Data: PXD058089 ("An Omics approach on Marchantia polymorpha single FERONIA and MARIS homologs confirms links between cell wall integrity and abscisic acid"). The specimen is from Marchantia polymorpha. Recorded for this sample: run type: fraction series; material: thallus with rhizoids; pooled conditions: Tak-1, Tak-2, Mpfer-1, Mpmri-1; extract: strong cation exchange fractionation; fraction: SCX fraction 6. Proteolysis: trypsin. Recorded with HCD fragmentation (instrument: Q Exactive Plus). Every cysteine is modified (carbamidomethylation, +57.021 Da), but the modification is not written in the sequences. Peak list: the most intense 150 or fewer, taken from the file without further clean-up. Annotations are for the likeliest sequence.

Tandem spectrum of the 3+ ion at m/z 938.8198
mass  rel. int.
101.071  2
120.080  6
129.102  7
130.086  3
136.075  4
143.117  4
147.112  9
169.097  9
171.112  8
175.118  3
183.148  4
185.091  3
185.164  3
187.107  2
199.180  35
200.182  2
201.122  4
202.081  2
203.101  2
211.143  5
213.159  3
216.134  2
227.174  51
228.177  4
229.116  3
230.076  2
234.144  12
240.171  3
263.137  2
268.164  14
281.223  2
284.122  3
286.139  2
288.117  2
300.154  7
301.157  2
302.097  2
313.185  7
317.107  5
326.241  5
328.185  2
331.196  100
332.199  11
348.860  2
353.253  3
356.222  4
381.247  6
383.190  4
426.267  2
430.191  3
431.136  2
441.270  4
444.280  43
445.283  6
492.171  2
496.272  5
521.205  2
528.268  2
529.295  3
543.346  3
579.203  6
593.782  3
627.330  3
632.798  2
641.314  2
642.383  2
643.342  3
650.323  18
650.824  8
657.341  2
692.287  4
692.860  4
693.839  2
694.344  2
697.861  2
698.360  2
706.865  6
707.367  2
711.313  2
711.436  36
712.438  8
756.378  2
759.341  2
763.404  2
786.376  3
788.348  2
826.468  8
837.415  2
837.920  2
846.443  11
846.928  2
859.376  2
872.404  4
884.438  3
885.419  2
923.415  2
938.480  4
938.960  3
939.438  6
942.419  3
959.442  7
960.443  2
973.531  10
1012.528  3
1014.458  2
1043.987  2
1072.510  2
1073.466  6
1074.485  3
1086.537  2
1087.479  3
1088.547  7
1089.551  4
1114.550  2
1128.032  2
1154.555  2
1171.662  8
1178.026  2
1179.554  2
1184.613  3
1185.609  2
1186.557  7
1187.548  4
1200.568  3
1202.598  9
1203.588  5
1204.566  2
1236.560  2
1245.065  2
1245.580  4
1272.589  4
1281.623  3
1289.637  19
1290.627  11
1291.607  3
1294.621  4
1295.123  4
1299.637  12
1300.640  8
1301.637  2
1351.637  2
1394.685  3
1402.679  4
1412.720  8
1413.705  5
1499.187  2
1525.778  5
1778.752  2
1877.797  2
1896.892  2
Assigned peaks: 147.112 (y_1), 234.144 (y_2), 331.196 (y_3), 444.280 (y_4), 543.346 (y_5), 711.436 (y_7), 356.222 (y_7 2+), 826.468 (y_8), 973.531 (y_9), 1088.547 (y_10), 1202.598 (y_11), 1289.637 (y_12), 1294.621 (y_24 2+), 227.174 (b_2), 326.241 (b_3), 441.270 (b_4), 627.330 (b_6), 756.378 (b_7), 884.438 (b_8), 1012.528 (b_9), 1184.613 (b_11), 1299.637 (b_12), 650.323 (b_12 2+), 1412.720 (b_13), 706.865 (b_13 2+), 763.404 (b_14 2+), 129.102 (y_1-H2O), 130.086 (y_1-NH3), 216.134 (y_2-H2O), 313.185 (y_3-H2O), 426.267 (y_4-H2O), 1272.589 (y_12-NH3), 692.860 (y_13-H2O 2+), 1281.623 (b_12-H2O), 641.314 (b_12-H2O 2+), 697.861 (b_13-H2O 2+), 698.360 (b_13-NH3 2+), 1043.987 (b_19-NH3 2+), 1128.032 (b_21-NH3 2+), 199.180 (a_2), 143.117 (internal AV-CO), 169.097 (internal PA), 171.112 (internal AV), 183.148 (internal IP-CO), 185.091 (internal PS), 185.164 (internal LV-CO), 201.122 (internal LS), 202.081 (internal SN), 211.143 (internal IP), 213.159 (internal LV), 229.116 (internal DL), 230.076 (internal ND), 268.164 (internal PAV), 284.122 (internal DPA), 288.117 (internal TAD), 300.154 (internal ADL), 302.097 (internal DGE), 317.107 (internal SND), 328.185 (internal LVD), 381.247 (internal PAVI), 383.190 (internal DPAV), 430.191 (internal LSND), 431.136 (internal DGEE), 492.171 (internal NDFD), 101.071 (immonium Q), 120.080 (immonium F), 200.182 (a_2 iso1), 228.177 (b_2 iso1), 301.157 (internal ADL iso1), 332.199 (y_3 iso1), 445.283 (y_4 iso1), 650.824 (b_12 2+ iso1), 707.367 (b_13 2+ iso1), 712.438 (y_7 iso1), 1089.551 (y_10 iso1), 1185.609 (b_11 iso1), 1295.123 (y_24 2+ iso1), 1300.640 (b_12 iso1), 1301.637 (b_12 iso2)
First choice: ILVDGEEQKTADLLSNDFDPAVIPSK (near certain)
PTMs: none
Molecular formula: C124H200N30O44
Calculated monoisotopic mass: 2813.4335 Da
Share of listed intensity explained: 74%
Bond coverage: 21 of 25
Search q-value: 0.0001